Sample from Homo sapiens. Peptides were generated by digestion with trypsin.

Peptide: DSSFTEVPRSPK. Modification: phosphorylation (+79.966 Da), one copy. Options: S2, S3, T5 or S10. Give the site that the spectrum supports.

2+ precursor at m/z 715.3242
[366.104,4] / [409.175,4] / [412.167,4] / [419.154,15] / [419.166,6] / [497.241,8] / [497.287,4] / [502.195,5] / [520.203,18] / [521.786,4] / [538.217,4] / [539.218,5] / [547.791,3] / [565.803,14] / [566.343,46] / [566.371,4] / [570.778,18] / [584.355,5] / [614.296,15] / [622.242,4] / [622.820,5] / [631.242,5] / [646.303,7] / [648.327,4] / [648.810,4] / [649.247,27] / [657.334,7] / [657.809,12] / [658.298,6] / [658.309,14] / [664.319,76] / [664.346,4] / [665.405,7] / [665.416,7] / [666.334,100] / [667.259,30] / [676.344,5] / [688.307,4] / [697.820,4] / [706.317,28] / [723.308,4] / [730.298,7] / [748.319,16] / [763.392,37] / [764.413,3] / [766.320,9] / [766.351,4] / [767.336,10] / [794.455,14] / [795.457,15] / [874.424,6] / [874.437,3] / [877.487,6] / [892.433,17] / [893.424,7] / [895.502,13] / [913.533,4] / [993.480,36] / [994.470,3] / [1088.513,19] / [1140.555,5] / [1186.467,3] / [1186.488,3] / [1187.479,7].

When tested against y5 at 664.319, b6 at 667.259 and y6 at 763.392, the placement at S10 holds and the placement at T5 does not. y5 at 664.319, y6 at 763.392 and y8 at 993.480: consistent with S10, not with S3. A fit to y5 at 664.319, y6 at 763.392 and y8 at 993.480 is obtained with S10 and not with S2. Result: site S10, DSSFTEVPRS[Phospho]PK.

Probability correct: 0.99
Fragment matches: 419.154 = b4-H2O | 497.241 = y8 2+ | 520.203 = b5-H2O | 521.786 = y9-H3PO4 2+ | 538.217 = b5 | 566.343 = y5-H3PO4 | 570.778 = y9 2+ | 614.296 = y10 2+ | 646.303 = y5-H2O | 648.810 = y11-H2O 2+ | 649.247 = b6-H2O | 657.809 = y11 2+ | 658.309 = y11 2+ isotope | 664.319 = y5 | 665.405 = y6-H3PO4 | 666.334 = precursor-H3PO4 2+ | 667.259 = b6 | 706.317 = precursor-H2O 2+ | 748.319 = b7-H2O | 763.392 = y6 | 766.320 = b7 | 794.455 = y7-H3PO4 | 874.424 = y7-H2O | 892.433 = y7 | 895.502 = y8-H3PO4 | 993.480 = y8 | 1088.513 = b10-H3PO4 | 1140.555 = y9 | 1186.488 = b10